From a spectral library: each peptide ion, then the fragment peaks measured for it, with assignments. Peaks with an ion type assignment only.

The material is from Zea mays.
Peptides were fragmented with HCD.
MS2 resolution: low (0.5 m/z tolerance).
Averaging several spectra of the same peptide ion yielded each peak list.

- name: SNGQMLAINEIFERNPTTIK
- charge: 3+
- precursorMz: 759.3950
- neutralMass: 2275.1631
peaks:
[147.18, 14] = y1
[202.18, 24] = b2
[241.20, 8] = b3-H2O
[242.20, 11] = b3-NH3 or y2-H2O
[259.17, 24] = b3
[316.26, 9] = b6 2+
[361.37, 9] = y3
[369.27, 8] = b4-H2O
[370.25, 20] = b4-NH3
[408.25, 12] = b8 2+
[501.34, 9] = b5-NH3
[559.46, 12] = y5
[610.05, 8] = y10 2+
[731.67, 28] = y12 2+
[788.22, 42] = y13 2+
[823.69, 100] = y14 2+
[829.59, 11] = y7
[880.24, 89] = y15 2+
[945.81, 75] = y16 2+
[1009.82, 12] = y17 2+
[1038.32, 36] = y18 2+
[1088.65, 9] = y9-NH3
[1105.72, 20] = y9
[1218.79, 10] = y10
[1461.85, 14] = y12
Certainty: confident, 99%

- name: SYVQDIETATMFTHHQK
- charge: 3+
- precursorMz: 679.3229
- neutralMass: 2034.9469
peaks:
[136.02, 20] = Y immonium
[223.13, 100] = a2
[257.18, 6] = y2-H2O
[258.15, 8] = y2-NH3
[275.24, 7] = y2
[412.33, 16] = y3
[549.36, 9] = y4
[601.55, 11] = y10 2+
[650.42, 12] = y5
[722.60, 12] = y12 2+
[771.06, 7] = y13-H2O 2+
[780.09, 22] = y13 2+
[797.47, 15] = y6
[798.49, 6] = y6 M+1
[893.69, 15] = y15 2+
[928.53, 12] = y7
[1029.56, 19] = y8
[1030.55, 8] = y8 M+1
[1100.60, 12] = y9
[1101.57, 6] = y9 M+1
[1201.65, 15] = y10
[1202.61, 8] = y10 M+1
[1330.71, 12] = y11
[1331.70, 8] = y11 M+1
Certainty: confident, 99%

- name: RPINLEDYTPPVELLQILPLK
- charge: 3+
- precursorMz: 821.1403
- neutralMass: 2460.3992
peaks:
[147.15, 11] = y1
[357.30, 46] = y3
[358.23, 8] = y3 M+1
[470.42, 14] = y4
[551.79, 6] = b9 2+
[632.04, 8] = y11 2+
[680.70, 100] = y12 2+
[711.58, 8] = y6
[723.52, 10] = b6
[824.61, 10] = y7
[838.54, 43] = b7
[839.51, 17] = b7 M+1
[1001.53, 19] = b8
[1002.59, 8] = b8 M+1
[1066.75, 13] = y9
[1074.63, 28] = a9
[1084.61, 23] = b9-H2O
[1102.64, 58] = b9
[1103.64, 29] = b9 M+1
[1262.87, 18] = y11
[1263.84, 10] = y11 M+1
[1359.94, 20] = y12
[1360.92, 12] = y12 M+1
Certainty: confident, 99%